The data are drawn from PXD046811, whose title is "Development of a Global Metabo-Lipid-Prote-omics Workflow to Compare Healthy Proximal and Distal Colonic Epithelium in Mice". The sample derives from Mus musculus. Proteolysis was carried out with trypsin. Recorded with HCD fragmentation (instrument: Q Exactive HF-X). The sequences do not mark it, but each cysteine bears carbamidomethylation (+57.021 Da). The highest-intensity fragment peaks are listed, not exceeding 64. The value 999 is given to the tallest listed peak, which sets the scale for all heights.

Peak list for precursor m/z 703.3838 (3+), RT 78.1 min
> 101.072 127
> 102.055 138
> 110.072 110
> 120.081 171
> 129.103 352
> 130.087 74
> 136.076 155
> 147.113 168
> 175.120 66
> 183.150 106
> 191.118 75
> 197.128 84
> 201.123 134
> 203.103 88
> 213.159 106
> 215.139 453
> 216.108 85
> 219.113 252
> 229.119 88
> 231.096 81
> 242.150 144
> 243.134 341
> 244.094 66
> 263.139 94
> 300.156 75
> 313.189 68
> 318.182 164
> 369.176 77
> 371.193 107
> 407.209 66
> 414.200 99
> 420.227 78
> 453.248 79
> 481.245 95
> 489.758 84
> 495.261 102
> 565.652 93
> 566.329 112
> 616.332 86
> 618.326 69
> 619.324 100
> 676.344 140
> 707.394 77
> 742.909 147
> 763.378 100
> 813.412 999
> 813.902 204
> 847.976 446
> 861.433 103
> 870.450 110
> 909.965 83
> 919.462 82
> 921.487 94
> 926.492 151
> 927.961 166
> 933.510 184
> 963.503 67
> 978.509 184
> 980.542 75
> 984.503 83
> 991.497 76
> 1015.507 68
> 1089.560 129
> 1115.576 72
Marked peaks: 147.113 (y1), 420.227 (y3), 978.509 (y8), 489.758 (y8^2), 1115.576 (y9), 707.394 (y12^2), 742.909 (y13^2), 847.976 (y15^2), 933.510 (y17^2), 243.134 (b2), 300.156 (b3), 414.200 (b4), 129.103 (y1-H2O), 130.087 (y1-NH3), 481.245 (y8-NH3^2), 215.139 (a2), 242.150 (int(ALG)), 102.055 (imm. E), 110.072 (imm. H), 120.081 (imm. F)
Rank 1: LEGNPIALGKHPNSFICLK (prob. 0.99)
Precursor mass error: +2.2 ppm | Cleavages seen: 9 of 18 | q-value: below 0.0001 | Protein match: Mimecan (Ogn, Q62000) | Protein's organism: Mus musculus | Precursor neutral mass: 2107.130 Da